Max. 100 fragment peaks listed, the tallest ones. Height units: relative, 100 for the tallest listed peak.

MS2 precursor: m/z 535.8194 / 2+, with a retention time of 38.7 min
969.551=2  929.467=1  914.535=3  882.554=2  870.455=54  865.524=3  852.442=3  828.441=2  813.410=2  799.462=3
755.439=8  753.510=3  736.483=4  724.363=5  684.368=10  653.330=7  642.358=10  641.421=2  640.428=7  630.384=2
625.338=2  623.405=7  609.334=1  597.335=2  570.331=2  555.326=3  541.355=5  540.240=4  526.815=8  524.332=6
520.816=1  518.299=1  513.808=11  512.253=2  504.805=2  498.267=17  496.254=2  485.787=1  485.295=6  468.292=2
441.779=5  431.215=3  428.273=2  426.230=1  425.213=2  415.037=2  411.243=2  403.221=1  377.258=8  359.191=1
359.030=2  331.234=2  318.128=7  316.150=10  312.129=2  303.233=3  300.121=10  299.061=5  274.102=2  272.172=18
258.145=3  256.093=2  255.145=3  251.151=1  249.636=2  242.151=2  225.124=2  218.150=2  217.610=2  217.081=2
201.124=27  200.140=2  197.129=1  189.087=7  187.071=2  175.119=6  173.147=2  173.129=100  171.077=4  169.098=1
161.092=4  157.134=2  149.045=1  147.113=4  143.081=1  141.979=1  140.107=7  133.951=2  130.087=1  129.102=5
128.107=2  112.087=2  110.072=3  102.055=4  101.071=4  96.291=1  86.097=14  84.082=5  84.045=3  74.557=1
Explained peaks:
y2: 272.172
imm(L/I): 86.097
b3-18: 300.121
parent-18(2+): 526.815
y6(2+): 377.258
y5-17: 623.405
b3: 318.128
y5: 640.428
b2: 189.087
y8(2+): 485.295
y4-17: 524.332
y1: 175.119
y4: 541.355
y7(2+): 441.779
y6-17: 736.483
a2: 161.092
b2-18: 171.077
imm(E): 102.055
b4: 431.215
y6: 753.510
y7-17: 865.524
b7: 799.462
y2-17: 255.145
imm(E-18): 84.045
imm(R-17): 112.087
y7: 882.554
y3-17: 411.243
y3: 428.273
a4: 403.221
Proposed peptide: TSEIVLRPR
Confidence: 0.99
PTMs: none
Chemical formula: C46H83N15O14
Mass error: -0.1 ppm
Intensity explained: 29%
Bonds covered: 8 of 8
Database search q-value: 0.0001
Source protein: DNA damage-binding protein 2 (DDB2, Q92466)
Protein's organism: Homo sapiens
Residues the ladder does not order: none

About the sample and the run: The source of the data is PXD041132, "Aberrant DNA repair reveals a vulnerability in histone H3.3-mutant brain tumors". The sample analysed here came from Homo sapiens. Sample details: strain: U2OS; material: cells (histone gel bands from total extract). The proteins were cleaved with trypsin. Fragment spectra were generated by HCD and measured on Q Exactive HF.